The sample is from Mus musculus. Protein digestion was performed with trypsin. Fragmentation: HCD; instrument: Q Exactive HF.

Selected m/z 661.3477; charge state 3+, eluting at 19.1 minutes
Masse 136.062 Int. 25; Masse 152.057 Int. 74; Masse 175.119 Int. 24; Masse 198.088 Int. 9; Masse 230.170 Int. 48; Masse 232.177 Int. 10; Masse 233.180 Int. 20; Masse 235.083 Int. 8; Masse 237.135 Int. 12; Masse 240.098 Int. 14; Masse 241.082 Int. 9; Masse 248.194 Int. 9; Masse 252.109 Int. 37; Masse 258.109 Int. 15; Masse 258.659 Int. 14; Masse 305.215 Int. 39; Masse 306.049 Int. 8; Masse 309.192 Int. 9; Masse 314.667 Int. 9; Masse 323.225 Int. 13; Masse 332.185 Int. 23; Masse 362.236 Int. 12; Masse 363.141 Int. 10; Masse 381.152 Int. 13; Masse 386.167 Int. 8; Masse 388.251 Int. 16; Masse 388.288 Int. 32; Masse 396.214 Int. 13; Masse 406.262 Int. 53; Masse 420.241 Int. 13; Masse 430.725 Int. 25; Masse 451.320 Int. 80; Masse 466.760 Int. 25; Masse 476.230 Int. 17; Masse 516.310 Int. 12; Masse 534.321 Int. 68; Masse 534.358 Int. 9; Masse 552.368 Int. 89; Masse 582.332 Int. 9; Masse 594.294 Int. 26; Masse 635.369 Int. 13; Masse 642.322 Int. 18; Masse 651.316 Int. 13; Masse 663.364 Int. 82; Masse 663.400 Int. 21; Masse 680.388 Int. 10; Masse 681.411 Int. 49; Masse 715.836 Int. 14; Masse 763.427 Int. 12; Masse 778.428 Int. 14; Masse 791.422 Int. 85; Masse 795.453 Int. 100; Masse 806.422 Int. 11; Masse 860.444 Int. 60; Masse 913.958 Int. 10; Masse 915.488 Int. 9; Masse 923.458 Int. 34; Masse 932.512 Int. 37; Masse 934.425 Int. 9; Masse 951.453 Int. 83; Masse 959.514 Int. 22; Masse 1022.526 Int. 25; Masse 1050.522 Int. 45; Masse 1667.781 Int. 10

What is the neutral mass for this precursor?
Multiplying (m/z − 1.00728) by 3 gives a neutral mass of 1981.021 Da.

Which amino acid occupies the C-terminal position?
Lysine (K)

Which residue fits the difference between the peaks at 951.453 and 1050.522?
Delta = 99.069; match: valine (V) (residue mass 99.068).

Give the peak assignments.
y1 (451.320), y2 (552.368), y3 (681.411), y4 (795.453), y5 (932.512), y5^2+ (466.760), b1 (406.262), b2 (534.321), b3 (663.364), b4 (791.422), b5 (951.453), b6 (1050.522), b7^2+ (594.294), b8^2+ (651.316), b9^2+ (715.836), y2-H2O (534.358), y3-H2O (663.400), y4-NH3 (778.428), y5-NH3 (915.488), b2-H2O (516.310), b5-NH3 (934.425), a3 (635.369), a4 (763.427), a5 (923.458), a6 (1022.526), int(VH) (237.135), int(QE-H2O) (240.098), int(HN) (252.109), int(QE) (258.109), int(HNE-H2O) (363.141), int(HNE) (381.152), int(QEQ) (386.167), cleaved tag (305.215)

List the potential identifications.
(tmtpro)-TQEQC(cam)VHNETK(tmtpro)
Confidence in the match: high